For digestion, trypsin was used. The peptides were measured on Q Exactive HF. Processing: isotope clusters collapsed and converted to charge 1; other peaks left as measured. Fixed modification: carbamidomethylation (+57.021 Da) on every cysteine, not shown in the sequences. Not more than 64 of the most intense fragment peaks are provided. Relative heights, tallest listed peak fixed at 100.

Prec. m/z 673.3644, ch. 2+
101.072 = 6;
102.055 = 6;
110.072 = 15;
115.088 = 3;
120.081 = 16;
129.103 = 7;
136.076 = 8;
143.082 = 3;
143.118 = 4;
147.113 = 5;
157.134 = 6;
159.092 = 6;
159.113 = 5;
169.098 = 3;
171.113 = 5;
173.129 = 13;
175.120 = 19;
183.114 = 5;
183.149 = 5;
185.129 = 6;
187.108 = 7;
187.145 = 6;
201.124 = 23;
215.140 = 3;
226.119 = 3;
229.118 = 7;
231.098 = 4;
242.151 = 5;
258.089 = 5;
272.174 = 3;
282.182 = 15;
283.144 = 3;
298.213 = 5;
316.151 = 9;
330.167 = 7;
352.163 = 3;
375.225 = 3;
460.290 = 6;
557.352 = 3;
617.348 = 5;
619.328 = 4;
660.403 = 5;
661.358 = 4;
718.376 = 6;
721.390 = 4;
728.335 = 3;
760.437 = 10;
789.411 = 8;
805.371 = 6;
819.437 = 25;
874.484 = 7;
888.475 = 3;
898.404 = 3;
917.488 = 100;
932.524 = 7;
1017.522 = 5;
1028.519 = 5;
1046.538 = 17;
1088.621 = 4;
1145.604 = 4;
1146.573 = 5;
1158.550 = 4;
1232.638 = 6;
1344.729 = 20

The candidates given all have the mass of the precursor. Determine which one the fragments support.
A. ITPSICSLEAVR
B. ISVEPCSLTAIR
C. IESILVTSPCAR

Option: B; peptide: ISVEPCSLTAIR.

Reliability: 0.90
Peaks accounted for: [(917.49, "y8"), (201.12, "b2"), (175.12, "y1"), (1046.54, "y9"), (282.18, "b3-H2O"), (173.13, "a2"), (316.15, "int. SVE"), (229.12, "int. VE"), (187.11, "int. SV"), (1232.64, "y11"), (460.29, "y4"), (185.13, "int. AI"), (157.13, "int. AI-CO"), (102.06, "imm. E"), (187.15, "int. LT-CO"), (183.11, "b2-H2O"), (660.40, "y6"), (159.11, "int. SV-CO"), (1028.52, "y9-H2O"), (1145.60, "y10"), (215.14, "int. LT"), (169.10, "int. SV-H2O")]